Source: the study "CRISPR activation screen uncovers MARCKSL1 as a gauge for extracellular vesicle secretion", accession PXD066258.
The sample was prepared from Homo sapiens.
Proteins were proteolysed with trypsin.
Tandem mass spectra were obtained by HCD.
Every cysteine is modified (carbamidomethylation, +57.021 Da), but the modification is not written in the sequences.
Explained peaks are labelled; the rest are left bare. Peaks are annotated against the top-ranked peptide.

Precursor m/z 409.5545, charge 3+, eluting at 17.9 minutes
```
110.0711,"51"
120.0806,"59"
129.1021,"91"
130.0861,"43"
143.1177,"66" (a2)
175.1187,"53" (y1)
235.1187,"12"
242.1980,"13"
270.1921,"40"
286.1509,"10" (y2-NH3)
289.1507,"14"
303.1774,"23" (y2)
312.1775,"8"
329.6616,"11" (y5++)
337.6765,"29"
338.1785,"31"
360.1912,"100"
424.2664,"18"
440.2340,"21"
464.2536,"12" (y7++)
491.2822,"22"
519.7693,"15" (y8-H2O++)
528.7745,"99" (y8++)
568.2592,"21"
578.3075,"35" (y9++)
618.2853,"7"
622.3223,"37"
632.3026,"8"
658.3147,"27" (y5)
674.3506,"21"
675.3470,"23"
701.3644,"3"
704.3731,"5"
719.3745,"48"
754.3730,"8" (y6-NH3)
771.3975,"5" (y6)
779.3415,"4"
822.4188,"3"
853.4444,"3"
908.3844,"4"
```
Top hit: AVERIPEEQR 99%
Monoisotopic mass: 1225.6415 Da
Explained intensity: 33%
Cleavages seen: 7 of 9
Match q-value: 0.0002
Species: Homo sapiens
Order not fixed by the main ion series: P6-E8